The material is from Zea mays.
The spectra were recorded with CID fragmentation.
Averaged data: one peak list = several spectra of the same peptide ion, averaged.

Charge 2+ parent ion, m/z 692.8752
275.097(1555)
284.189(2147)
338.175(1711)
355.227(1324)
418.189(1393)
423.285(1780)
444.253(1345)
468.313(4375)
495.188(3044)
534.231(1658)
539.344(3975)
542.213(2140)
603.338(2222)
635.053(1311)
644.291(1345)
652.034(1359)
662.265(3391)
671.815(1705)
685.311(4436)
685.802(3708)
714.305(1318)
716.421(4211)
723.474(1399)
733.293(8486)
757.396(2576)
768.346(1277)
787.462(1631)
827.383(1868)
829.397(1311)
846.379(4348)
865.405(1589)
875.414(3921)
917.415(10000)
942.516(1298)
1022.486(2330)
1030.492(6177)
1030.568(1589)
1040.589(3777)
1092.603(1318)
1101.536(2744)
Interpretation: AVIALALAEDAGDR (99%)
Elemental formula: C59H101N17O21; Explained intensity: 46%; Backbone bonds with an ion: 7 of 13; Stretches of unproven order: A1-I3, E9-D10, A11-R14
Fragment assignments: y4 at 418.189; y6 at 662.265; y7 at 733.293; y8 at 846.379; y9 at 917.415; y10 at 1030.492; y11 at 1101.536; b3 at 284.189; b4 at 355.227; b5 at 468.313; b6 at 539.344; b8 at 723.474